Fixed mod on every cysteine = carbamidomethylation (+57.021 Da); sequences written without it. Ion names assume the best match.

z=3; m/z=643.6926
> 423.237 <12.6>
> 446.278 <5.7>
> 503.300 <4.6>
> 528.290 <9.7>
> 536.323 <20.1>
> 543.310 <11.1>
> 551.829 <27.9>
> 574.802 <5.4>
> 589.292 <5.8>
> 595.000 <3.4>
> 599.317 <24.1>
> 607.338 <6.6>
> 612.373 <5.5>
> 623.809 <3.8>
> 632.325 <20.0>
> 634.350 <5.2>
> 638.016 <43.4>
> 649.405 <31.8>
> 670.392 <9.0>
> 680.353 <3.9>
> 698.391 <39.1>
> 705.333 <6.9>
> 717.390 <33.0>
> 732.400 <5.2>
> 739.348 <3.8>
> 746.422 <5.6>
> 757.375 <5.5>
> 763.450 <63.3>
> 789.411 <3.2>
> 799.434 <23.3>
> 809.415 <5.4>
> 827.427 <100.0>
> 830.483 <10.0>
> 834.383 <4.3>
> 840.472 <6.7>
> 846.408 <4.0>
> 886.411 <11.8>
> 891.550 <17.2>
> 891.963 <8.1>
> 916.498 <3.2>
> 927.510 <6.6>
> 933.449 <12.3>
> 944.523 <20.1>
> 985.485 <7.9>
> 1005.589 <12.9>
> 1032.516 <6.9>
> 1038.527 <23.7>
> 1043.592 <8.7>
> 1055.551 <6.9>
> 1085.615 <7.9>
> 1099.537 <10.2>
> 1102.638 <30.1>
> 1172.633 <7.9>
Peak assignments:
423.237,y_3 +TFR
536.323,y_4 +I
649.405,y_5 +L
763.450,y_6 +N
891.550,y_7 +K
446.278,y_7++
1005.589,y_8 +N
503.300,y_8++
1102.638,y_9 +P
551.829,y_9++
528.290,b_4
599.317,b_5 +A
698.391,b_6 +V
827.427,b_7 +E
1038.527,b_9 +PN
746.422,y_6-NH3
1085.615,y_9-NH3
543.310,y_9-NH3++
607.338,y_10-H2O++
809.415,b_7-H2O
574.802,b_10-H2O++
632.325,b_11-NH3++
670.392,a_6
799.434,a_7
638.016,parent-NH3+++
What it could be:
#1 ERIEAVEPNKNLITFR (confidence 0.99)
Modifications: none | Molecular formula: C85H141N25O26 | Mass error: +4.1 ppm | Matched intensity: 72% | Backbone bonds with an ion: 10 of 15 | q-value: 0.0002 | Organism: Arabidopsis thaliana | Measured neutral mass: 1928.056 Da | Order not shown by the fragments: E1-E4, T14-R16

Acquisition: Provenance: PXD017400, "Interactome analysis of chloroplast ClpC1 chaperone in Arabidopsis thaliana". The material is from Arabidopsis thaliana. The sample: material: rosette leaf, StrepTactin affinity eluate. Digestion of the proteins employed trypsin. Source instrument: Q Exactive.